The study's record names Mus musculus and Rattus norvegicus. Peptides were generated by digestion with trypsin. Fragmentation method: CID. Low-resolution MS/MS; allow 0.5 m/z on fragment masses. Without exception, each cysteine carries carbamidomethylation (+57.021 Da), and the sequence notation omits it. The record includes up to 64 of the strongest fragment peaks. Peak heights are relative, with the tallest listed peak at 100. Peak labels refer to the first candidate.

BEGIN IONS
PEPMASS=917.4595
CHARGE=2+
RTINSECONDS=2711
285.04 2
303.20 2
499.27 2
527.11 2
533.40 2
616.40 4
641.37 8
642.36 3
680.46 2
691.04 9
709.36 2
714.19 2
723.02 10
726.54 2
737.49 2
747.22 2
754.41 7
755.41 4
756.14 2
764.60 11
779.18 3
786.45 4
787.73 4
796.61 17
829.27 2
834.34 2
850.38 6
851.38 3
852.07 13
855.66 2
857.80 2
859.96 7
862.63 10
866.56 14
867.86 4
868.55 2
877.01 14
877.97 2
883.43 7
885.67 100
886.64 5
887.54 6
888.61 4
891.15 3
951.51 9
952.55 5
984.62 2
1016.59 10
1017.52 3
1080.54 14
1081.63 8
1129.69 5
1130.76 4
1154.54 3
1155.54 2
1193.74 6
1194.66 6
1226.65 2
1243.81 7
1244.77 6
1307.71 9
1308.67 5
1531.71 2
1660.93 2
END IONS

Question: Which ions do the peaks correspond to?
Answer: 303.20 = y2 | 533.40 = y4 | 680.46 = y5 | 850.38 = y7 | 951.51 = y8 | 1080.54 = y9 | 1193.74 = y10 | 1307.71 = y11 | 723.02 = y12^2+ | 796.61 = y13^2+ | 641.37 = b5 | 754.41 = b6 | 883.43 = b7 | 984.62 = b8 | 1154.54 = b10 | 1531.71 = b13 | 852.07 = y14-H2O^2+ | 866.56 = b7-NH3 | 499.27 = a4 | 642.36 = b5 M+1 | 755.41 = b6 M+1 | 851.38 = y7 M+1 | 952.55 = y8 M+1 | 1081.63 = y9 M+1 | 1155.54 = b10 M+1 | 1308.67 = y11 M+1

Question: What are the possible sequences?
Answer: LEFHNIETGIM[Oxidation]TEKR
Chance of being right: 99%

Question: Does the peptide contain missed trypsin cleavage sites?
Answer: Missed cleavages: 1; C-terminal to K14.

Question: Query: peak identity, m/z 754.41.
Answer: m/z 754.41 is assigned as b6, that is, the first 6 residues (LEFHNI), charge 1+.